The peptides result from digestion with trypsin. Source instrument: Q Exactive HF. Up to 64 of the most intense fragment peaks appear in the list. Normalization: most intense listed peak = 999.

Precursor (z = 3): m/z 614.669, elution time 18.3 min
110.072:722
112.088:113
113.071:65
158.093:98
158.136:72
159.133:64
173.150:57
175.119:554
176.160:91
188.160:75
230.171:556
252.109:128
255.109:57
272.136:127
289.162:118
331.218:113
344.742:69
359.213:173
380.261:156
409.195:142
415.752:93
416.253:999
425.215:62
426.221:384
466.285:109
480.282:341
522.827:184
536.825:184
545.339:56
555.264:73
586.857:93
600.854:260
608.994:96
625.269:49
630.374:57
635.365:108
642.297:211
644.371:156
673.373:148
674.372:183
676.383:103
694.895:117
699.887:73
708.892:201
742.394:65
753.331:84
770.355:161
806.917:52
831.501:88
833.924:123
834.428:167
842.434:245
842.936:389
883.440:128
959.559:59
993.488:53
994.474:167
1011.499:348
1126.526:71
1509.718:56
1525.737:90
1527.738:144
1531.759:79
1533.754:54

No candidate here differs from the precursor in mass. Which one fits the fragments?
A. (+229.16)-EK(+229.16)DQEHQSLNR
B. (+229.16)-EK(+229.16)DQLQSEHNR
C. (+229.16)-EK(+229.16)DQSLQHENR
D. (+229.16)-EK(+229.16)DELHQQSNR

B, i.e. (+229.16)-EK(+229.16)DQLQSEHNR. Per candidate, the matched b and y ions number 12 for A, 19 for B, 14 for C and 9 for D.

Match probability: 99%
Fragment matches:
416.253 → b3++
110.072 → imm H
230.171 → cleaved tag
175.119 → y1+
426.221 → y3+
1011.499 → y8+
480.282 → b4++
600.854 → b6++
642.297 → y5+
708.892 → b8++
536.825 → b5++
359.213 → b1+
994.474 → y8-NH3+
770.355 → y6+
644.371 → b7++
409.195 → y3-NH3+
883.440 → y7+
252.109 → int HN
272.136 → y2-NH3+
289.162 → y2+
112.088 → imm R-NH3
331.218 → a1+
635.365 → b7-H2O++
158.093 → y1-NH3+
608.994 → precursor-NH3+++
831.501 → b3+
753.331 → y6-NH3+
555.264 → y4+
699.887 → b8-H2O++
1126.526 → y9+
742.394 → y10++
959.559 → b4+
993.488 → y8-H2O+
625.269 → y5-NH3+